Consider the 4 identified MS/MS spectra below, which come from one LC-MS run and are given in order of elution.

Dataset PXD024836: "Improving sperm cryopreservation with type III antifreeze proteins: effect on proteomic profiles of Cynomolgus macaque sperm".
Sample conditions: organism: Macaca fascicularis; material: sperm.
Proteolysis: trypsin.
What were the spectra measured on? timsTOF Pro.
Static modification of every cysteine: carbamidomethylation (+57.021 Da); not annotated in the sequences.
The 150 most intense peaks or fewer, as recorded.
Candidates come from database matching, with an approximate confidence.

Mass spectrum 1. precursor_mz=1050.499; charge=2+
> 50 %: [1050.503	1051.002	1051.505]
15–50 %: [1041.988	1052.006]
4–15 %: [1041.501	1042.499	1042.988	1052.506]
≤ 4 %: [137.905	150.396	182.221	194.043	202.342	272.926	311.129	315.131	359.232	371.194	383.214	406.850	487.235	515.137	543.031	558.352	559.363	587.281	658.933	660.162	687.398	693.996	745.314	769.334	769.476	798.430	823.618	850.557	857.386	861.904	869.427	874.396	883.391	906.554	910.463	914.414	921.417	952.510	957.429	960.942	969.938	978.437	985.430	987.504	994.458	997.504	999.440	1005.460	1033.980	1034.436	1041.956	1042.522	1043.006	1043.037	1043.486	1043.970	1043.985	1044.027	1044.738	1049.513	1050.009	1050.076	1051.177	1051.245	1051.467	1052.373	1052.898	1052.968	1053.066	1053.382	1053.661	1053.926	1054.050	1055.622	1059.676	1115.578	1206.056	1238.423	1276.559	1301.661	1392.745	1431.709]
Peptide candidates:
1. QQADDLQWYHQELGQLK | probable
Ions assigned:
b(3)-NH3: 311.129
y(5): 558.352
y(6): 687.398
y(7)-NH3: 798.430
y(8): 952.510
a(8): 957.429
b(8): 985.430
precursor-H2O²⁺: 1041.501
precursor-NH3²⁺: 1041.988
precursor²⁺: 1050.503
precursor²⁺+i: 1051.002
y(9): 1115.578
y(10): 1301.661

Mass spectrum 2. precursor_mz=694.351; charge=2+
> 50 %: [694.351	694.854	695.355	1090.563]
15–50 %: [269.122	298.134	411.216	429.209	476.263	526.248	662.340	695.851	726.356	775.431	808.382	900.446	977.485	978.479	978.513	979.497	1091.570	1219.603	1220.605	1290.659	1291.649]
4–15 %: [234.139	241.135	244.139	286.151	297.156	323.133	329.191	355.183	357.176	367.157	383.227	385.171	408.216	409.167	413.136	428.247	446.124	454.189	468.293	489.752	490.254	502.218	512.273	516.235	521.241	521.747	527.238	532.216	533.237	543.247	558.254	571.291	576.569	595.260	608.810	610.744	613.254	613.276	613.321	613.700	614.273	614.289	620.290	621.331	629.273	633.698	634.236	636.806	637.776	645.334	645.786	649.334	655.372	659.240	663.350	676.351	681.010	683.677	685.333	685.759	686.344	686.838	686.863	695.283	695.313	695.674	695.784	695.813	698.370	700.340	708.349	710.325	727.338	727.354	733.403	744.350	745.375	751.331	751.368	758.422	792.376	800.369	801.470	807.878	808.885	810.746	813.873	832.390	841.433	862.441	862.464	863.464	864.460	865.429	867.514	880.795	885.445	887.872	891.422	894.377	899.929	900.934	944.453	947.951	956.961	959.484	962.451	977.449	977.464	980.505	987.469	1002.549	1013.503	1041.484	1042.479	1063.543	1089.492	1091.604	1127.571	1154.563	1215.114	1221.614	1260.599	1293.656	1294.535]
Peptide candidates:
1. PAEIDSLWEISK | probable
Ions assigned:
y(2): 234.139
b(3): 298.134
a(4): 383.227
b(4): 411.216
internal LWE: 429.209
y(4): 476.263
b(5): 526.248
b(6)-H2O: 595.260
b(6): 613.276
b(6)+i: 614.273
y(5): 662.340
precursor-H2O²⁺: 685.333
precursor²⁺: 694.351
precursor²⁺+i: 694.854
precursor²⁺+2i: 695.355
b(7)-H2O: 708.349
b(7): 726.356
b(7)+i: 727.354
y(6): 775.431
y(7): 862.464
y(7)+i: 863.464
y(8)-H2O: 959.484
y(8): 977.485
b(9): 1041.484
b(9)+i: 1042.479
y(9): 1090.563
y(9)+i: 1091.570
b(10): 1154.563
y(10): 1219.603
y(10)+i: 1220.605
y(10)+2i: 1221.614
y(11): 1290.659

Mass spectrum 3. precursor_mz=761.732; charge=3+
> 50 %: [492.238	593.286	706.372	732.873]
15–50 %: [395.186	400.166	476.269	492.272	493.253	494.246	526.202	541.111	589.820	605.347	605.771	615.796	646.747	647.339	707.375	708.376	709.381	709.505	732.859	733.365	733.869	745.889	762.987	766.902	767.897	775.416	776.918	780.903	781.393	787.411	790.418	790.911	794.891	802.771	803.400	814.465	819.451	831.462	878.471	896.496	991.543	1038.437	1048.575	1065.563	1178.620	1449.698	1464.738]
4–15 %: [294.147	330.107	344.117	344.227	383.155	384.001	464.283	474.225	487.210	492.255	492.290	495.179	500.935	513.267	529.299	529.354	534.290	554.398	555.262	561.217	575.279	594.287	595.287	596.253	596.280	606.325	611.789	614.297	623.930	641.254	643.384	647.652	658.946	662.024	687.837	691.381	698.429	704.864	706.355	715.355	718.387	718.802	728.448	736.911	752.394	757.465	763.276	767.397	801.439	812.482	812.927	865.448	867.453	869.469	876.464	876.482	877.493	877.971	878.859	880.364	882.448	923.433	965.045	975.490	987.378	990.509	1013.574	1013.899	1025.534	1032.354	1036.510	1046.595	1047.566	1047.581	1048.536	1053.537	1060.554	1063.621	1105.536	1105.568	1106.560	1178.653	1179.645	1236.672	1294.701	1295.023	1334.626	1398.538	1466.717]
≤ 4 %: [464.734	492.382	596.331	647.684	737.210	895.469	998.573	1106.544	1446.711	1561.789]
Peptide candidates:
1. GIALHPELFSIDNGLLTPTM[Oxidation]K | confident
Ions assigned:
y(2): 294.147
y(3): 395.186
y(4): 492.238
b(5): 492.290
y(5)-H2O: 575.279
b(11)²⁺: 589.820
y(5): 593.286
y(5)+i: 594.287
b(12)²⁺: 647.339
y(6): 706.372
y(6)+i: 707.375
b(7): 718.387
b(14)²⁺: 732.873
b(15)-NH3²⁺: 780.903
y(7)-H2O: 801.439
y(8)-CH4SO: 812.482
y(7): 819.451
b(8): 831.462
y(8): 876.482
y(8)+i: 877.493
b(17)²⁺: 896.496
y(9): 990.509
b(10)-H2O: 1047.566
y(19)-NH3²⁺: 1048.536
b(20)-NH3²⁺: 1060.554
b(10): 1065.563
y(10): 1105.568
b(11): 1178.653
b(14)-H2O: 1446.711
b(14): 1464.738

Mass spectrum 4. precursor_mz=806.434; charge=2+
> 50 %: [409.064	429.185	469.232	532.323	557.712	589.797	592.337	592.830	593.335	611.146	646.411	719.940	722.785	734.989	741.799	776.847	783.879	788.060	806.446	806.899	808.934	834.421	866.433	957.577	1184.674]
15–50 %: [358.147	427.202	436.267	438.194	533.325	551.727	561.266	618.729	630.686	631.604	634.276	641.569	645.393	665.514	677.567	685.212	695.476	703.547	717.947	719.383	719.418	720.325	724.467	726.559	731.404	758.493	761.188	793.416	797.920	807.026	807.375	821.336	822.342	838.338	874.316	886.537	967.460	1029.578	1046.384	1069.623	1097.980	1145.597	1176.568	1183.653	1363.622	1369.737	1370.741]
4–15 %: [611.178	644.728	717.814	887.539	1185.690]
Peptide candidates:
1. IEDAPEAQILPFLR | probable
Ions assigned:
b(4): 429.185
y(4): 532.323
y(4)+i: 533.325
y(10)²⁺: 592.337
y(5): 645.393
y(6): 758.493
precursor-NH3²⁺: 797.920
y(7): 886.537
y(7)+i: 887.539
y(8): 957.577
b(9): 967.460
y(10): 1183.653
y(12): 1369.737
y(12)+i: 1370.741